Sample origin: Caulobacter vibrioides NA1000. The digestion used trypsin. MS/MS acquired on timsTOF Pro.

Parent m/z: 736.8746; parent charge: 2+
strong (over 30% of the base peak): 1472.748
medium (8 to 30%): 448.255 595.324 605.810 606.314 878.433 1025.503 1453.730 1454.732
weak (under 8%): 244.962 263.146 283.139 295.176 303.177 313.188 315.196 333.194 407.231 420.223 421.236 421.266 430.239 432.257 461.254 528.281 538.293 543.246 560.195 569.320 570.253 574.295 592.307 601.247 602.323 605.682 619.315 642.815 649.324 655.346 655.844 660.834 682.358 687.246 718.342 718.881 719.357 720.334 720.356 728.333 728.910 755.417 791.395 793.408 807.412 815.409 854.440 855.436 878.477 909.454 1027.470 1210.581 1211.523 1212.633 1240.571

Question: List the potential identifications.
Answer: {"YVK(+57.02)FSATTSQQR": "90%"}

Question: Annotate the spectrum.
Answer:
mz,ion
303.177,y2
619.315,y5
720.356,y6
791.395,y7
878.433,y8
1025.503,y9
605.810,y10^2+
655.346,y11^2+
448.255,b3
595.324,b4
682.358,b5
854.440,b7
430.239,b3-18
1472.748,p
420.223,internal K(+57.02)FS
432.257,internal VK(+57.02)F
606.314,y10^2+ M+1
655.844,y11^2+ M+1

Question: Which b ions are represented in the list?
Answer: b3, b4, b5 and b7.

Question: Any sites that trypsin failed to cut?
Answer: Missed sites: 0.

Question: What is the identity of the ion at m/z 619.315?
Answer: The annotation at m/z 619.315 is y5, which stands for the last 5 residues (TSQQR), charge 1+.